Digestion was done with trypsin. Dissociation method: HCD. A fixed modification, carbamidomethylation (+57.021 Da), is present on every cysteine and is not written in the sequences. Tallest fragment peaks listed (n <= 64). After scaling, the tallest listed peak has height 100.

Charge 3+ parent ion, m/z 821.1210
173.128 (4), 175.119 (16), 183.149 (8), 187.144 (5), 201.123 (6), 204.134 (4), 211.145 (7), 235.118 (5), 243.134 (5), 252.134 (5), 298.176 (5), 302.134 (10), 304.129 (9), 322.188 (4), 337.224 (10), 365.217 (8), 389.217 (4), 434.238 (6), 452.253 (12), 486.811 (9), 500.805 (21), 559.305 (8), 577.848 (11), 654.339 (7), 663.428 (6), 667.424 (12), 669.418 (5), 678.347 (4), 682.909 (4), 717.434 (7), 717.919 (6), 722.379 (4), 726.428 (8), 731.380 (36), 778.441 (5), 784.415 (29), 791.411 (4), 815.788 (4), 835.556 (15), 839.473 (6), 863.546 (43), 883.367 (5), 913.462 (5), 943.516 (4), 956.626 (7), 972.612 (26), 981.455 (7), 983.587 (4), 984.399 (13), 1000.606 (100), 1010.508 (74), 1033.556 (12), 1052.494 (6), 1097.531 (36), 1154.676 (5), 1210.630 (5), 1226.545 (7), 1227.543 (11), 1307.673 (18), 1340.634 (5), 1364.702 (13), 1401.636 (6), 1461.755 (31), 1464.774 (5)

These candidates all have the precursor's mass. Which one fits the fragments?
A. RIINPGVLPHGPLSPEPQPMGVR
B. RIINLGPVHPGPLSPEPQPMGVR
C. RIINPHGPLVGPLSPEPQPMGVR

Candidate B.

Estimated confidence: 0.99
Annotation: internal LS-CO (173.128); y1 (175.119); internal PL-CO (183.149); internal LS (201.123); internal PL (211.145); internal HP (235.118); internal PGP (252.134); internal PLS (298.176); internal PGPL (365.217); internal PGPLS (452.253); b9++ (500.805); y5 (559.305); b11++ (577.848); y12++ (654.339); b6 (667.424); b13++ (682.909); b14-NH3++ (717.919); y14-H2O++ (722.379); b14++ (726.428); y14++ (731.380); y7 (784.415); a8 (835.556); b16++ (839.473); b8 (863.546); y8 (913.462); b18-NH3++ (943.516); a9 (972.612); b9-NH3 (983.587); b9 (1000.606); y9 (1010.508); y10 (1097.531); b11 (1154.676); y11 (1210.630); y12 (1307.673); y13 (1364.702); y14 (1461.755)